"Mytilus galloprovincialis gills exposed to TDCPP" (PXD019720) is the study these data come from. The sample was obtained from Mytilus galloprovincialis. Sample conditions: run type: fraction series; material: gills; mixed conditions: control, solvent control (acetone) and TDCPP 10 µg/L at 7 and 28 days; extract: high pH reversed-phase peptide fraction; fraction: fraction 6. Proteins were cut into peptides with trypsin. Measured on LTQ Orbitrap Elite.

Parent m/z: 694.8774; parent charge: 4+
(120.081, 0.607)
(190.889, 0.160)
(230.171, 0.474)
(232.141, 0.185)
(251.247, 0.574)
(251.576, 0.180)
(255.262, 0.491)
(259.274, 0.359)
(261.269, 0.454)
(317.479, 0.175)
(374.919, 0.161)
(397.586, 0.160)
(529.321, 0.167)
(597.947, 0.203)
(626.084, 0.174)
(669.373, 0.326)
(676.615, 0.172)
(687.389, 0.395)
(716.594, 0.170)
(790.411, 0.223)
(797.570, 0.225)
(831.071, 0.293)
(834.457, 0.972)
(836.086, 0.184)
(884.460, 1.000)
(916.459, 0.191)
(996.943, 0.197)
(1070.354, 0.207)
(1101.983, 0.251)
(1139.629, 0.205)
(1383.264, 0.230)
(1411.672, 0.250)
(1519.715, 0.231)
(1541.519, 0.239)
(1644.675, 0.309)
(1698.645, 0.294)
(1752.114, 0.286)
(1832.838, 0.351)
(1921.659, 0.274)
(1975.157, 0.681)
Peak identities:
  232.141 y2 +GR
  884.460 y8
  529.321 b3 +[TMT6plex]-ELG
  687.389 b5 +GT
  834.457 b6 +F
  669.373 b5-H2O
  790.411 DMWK[TMT6plex] internal
  120.081 Imm-F
  230.171 intact tag
Peptide: [TMT6plex]-ELGGTFVAVDMWK[TMT6plex]PNVQVDGR (prob. 0.90)
Molecular formula: C119[13C]8H200N30[15N]2O35S; Calculated mass: 2775.4784 Da; Mass error: +0.8 ppm; Bonds covered: 5 of 20; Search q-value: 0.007; Stretches of unproven order: E1-G3, G4-T5, V7-K13, P14-D19, G20-R21